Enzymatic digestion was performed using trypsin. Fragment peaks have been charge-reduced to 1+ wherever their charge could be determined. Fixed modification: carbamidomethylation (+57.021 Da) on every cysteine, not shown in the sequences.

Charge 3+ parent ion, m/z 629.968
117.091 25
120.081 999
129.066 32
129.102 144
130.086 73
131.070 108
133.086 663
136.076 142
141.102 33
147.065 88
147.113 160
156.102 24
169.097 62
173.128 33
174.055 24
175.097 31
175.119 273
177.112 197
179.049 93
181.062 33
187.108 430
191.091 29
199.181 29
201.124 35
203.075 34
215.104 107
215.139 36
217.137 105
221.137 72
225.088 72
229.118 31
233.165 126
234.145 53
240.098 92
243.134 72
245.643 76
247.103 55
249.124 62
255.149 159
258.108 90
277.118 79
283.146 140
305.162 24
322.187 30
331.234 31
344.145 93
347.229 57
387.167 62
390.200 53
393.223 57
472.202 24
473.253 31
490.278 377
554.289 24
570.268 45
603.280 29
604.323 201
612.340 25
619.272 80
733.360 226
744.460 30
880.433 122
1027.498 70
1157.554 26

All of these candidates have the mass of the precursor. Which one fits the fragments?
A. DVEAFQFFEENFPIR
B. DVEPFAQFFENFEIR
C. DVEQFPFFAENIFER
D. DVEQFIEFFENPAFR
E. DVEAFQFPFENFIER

Candidate D. The b and y ion matches total 3 for A, 3 for B, 5 for C, 13 for D and 3 for E.

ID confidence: 99%
Identified fragments:
y1 +R	175.119
y2 +F	322.187
y3 +A	393.223
y4 +P	490.278
y4++	245.643
y5 +N	604.323
y6 +E	733.360
y7 +F	880.433
y8 +F	1027.498
b2 +DV	215.104
b3 +E	344.145
b4 +Q	472.202
b5 +F	619.272
y2-NH3	305.162
y4-NH3	473.253
y9-NH3++	570.268
a2	187.108
internal-PA-CO	141.102
internal-PA	169.097
internal-VE-CO	201.124
internal-IE-CO	215.139
internal-VE	229.118
internal-EQ-H2O	240.098
internal-IE	243.134
internal-EF-CO	249.124
internal-EQ	258.108
internal-EF	277.118
internal-FIE	390.200
immonium F	120.081